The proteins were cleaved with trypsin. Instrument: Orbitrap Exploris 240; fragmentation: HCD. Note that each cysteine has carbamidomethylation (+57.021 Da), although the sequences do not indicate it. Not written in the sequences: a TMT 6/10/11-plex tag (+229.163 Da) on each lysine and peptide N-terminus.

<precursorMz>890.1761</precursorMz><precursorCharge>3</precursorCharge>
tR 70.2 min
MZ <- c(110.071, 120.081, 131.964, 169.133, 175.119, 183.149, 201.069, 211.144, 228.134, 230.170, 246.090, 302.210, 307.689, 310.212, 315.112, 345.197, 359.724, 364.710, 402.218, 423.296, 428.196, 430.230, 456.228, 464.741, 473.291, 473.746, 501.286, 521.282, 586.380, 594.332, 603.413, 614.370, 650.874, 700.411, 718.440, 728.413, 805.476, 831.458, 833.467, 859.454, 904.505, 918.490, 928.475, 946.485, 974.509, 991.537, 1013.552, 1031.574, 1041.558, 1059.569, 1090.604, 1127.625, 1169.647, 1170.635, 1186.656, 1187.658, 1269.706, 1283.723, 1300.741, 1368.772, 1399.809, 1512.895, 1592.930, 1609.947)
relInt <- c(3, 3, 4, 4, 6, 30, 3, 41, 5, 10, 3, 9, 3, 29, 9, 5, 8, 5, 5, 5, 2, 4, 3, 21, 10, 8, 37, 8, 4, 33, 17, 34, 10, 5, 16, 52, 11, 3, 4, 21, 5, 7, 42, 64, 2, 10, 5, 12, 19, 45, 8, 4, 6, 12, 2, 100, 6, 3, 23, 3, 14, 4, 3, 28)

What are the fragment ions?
{"175.119": "y1", "603.413": "y3", "302.210": "y3++", "718.440": "y4", "359.724": "y4++", "833.467": "y5", "904.505": "y6", "991.537": "y7", "1090.604": "y8", "1187.658": "y9", "594.332": "y9++", "1300.741": "y10", "650.874": "y10++", "1399.809": "y11", "700.411": "y11++", "1512.895": "y12", "1609.947": "y13", "805.476": "y13++", "345.197": "b1", "402.218": "b2", "501.286": "b3", "614.370": "b4", "728.413": "b5", "859.454": "b6", "946.485": "b7", "1059.569": "b8", "1269.706": "b10", "1368.772": "b11", "974.509": "y7-NH3", "1169.647": "y9-H2O", "1170.635": "y9-NH3", "1283.723": "y10-NH3", "1592.930": "y13-NH3", "928.475": "b7-H2O", "1041.558": "b8-H2O", "473.291": "a3", "831.458": "a6", "918.490": "a7", "1031.574": "a8", "183.149": "int. IP-CO", "211.144": "int. IP", "228.134": "int. IN", "246.090": "int. NM", "310.212": "int. PIV", "423.296": "int. IPIV", "230.170": "cleaved tag"}

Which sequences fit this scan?
DGVINMSIPIVLPVSADDKAR
Confidence in the match: confident, 99%

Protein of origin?
Bifunctional 3'-phosphoadenosine 5'-phosphosulfate synthase 2 (Papss2, O88428), residues 295 to 315; the same sequence is also encoded elsewhere (other genes: 1).

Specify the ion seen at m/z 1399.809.
At m/z 1399.809: y11, corresponding to the last 11 residues (VLPVSADDKAR), charge 1+.

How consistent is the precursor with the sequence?
The theoretical m/z is 890.1751, which gives an error of +1.1 ppm.

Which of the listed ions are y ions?
y1, y3, y4, y5, y6, y7, y8, y9, y10, y11, y12 and y13.